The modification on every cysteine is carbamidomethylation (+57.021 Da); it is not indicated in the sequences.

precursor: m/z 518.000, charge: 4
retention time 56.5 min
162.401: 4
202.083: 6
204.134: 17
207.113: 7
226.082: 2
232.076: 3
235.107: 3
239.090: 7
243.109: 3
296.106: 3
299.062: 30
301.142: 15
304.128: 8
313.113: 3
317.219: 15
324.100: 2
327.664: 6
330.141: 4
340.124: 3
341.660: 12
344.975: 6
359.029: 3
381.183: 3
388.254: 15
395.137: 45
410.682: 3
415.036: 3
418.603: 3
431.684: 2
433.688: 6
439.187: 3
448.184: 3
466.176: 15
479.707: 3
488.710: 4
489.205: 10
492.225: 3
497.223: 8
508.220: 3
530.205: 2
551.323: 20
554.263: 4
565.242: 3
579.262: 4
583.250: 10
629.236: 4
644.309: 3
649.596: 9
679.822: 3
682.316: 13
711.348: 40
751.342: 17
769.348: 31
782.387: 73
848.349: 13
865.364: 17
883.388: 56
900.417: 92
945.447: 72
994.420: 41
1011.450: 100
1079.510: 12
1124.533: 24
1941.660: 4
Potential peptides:
1. KDHSDVSNQLYACYAIGK: near certain
Modified residues: only the fixed ones
Calculated mass: 2067.9684 Da
Explained intensity: 71%
Observed mass: 2067.971 Da
Identified fragments: 1011.450 b9; 782.387 y7; 945.447 y8; 883.388 b8; 395.137 int(YAC); 994.420 b9-NH3; 711.348 y6; 769.348 b7; 1124.533 b10; 551.323 y5; 751.342 b7-H2O; 204.134 y2; 466.176 int(ACYA); 388.254 y4; 317.219 y3; 682.316 b6; 341.660 b6++; 583.250 b5; 497.223 b9-H2O++; 207.113 int(YA-CO); 433.688 b8-NH3++; 202.083 int(SN); 330.141 int(SNQ); 554.263 b10-NH3++; 644.309 b11++; 296.106 int(CY-CO); 235.107 int(YA); 243.109 int(NQ); 679.822 b12++; 381.183 b3; 232.076 int(AC); 508.220 int(LYAC); 565.242 b5-H2O; 340.124 int(DHS); 324.100 int(CY)

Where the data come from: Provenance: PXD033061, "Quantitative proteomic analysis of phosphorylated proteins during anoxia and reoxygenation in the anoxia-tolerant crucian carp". Organism: Carassius carassius. Sample conditions: material: brain; extract: phosphopeptides (TiO2 enrichment). The proteins underwent trypsin digestion. The mass spectrometer was Q Exactive.